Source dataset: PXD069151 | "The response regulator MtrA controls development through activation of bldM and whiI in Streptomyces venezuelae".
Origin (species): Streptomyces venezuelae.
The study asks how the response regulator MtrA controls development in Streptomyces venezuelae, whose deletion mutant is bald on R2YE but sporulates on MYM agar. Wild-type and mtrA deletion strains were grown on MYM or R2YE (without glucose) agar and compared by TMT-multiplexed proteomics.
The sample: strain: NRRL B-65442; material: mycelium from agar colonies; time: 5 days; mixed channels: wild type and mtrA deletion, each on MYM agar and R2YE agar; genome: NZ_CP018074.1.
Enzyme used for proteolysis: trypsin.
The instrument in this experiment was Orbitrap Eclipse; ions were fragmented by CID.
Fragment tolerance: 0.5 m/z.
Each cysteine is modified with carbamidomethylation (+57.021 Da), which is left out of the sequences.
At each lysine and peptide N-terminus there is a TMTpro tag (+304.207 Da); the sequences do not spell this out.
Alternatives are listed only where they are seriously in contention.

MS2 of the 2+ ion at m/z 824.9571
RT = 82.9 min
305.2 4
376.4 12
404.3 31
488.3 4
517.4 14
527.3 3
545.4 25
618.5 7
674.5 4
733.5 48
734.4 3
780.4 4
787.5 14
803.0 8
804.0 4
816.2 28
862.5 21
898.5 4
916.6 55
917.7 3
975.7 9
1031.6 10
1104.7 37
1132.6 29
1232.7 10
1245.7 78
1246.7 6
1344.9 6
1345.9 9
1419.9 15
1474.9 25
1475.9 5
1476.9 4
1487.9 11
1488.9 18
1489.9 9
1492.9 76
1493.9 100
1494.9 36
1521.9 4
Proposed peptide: VLTDELEQLER
ID confidence: 99%
Other possibilities: -
Calculated mass: 1647.9004 Da; Share of listed intensity explained: 62%; Cleavages seen: 10 of 10; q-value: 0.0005; Precursor neutral mass: 1647.900 Da
Marked peaks:
376.4  a1+
404.3  b1+
517.4  b2+
527.3  y4-H2O+
545.4  y4+
618.5  b3+
674.5  y5+
733.5  b4+
734.4  b4+ isotope
787.5  y6+
816.2  precursor-H2O++
862.5  b5+
898.5  y7-H2O+
916.6  y7+
917.7  y7+ isotope
975.7  b6+
1031.6  y8+
1104.7  b7+
1132.6  y9+
1232.7  b8+
1245.7  y10+
1246.7  y10+ isotope
1345.9  b9+
1474.9  b10+
1475.9  b10+ isotope